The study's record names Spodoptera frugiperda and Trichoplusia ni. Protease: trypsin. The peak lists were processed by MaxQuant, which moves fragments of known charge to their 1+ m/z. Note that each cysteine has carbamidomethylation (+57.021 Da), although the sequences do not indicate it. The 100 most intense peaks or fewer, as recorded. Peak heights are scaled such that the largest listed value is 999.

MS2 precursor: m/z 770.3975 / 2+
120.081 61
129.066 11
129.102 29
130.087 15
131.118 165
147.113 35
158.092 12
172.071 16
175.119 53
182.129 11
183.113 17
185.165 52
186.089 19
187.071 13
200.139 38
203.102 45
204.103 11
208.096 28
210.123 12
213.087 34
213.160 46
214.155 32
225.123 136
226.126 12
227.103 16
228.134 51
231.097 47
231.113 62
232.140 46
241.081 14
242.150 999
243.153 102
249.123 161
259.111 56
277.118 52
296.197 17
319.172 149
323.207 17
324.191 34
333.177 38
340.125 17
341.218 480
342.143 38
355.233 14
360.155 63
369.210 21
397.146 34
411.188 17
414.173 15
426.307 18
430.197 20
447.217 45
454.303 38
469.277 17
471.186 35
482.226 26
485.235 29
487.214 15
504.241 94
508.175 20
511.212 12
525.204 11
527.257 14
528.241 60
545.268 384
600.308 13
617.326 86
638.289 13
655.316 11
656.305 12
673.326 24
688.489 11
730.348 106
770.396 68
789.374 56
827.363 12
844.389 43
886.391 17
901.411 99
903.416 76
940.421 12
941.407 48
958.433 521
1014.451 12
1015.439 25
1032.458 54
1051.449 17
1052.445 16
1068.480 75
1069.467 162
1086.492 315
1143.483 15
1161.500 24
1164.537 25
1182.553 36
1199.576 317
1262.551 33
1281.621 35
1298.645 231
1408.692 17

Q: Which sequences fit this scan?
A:
1. IQVLQGGNGQPESGR	firm, 99%

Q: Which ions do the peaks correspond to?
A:
ion	m/z
y1	175.12
y2	232.14
y3	319.17
y5	545.27
y6	673.33
y7	730.35
y8	844.39
y9	901.41
y10	958.43
y11	1086.49
y12	1199.58
y13	1298.65
b2	242.15
b3	341.22
b4	454.30
y1-NH3	158.09
y5-H2O	527.26
y5-NH3	528.24
y6-H2O	655.32
y6-NH3	656.31
y8-NH3	827.36
y10-H2O	940.42
y10-NH3	941.41
y11-H2O	1068.48
y11-NH3	1069.47
y12-NH3	1182.55
y13-NH3	1281.62
y14-H2O	1408.69
b2-NH3	225.12
b3-H2O	323.21
b3-NH3	324.19
a2	214.16
a4	426.31
p²⁺	770.40
int. GN	172.07
int. VL-CO	185.17
int. QV-CO	200.14
int. VL	213.16
int. PE	227.10
int. QV	228.13
int. QVLQ	469.28
b2-NH3 M+1	226.13
b2 M+1	243.15

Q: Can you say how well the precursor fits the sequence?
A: From the calculated m/z, 770.3973, an error of +0.2 ppm follows.

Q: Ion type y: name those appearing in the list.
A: y1, y2, y3, y5, y6, y7, y8, y9, y10, y11, y12 and y13.

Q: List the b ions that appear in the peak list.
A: b2, b3 and b4.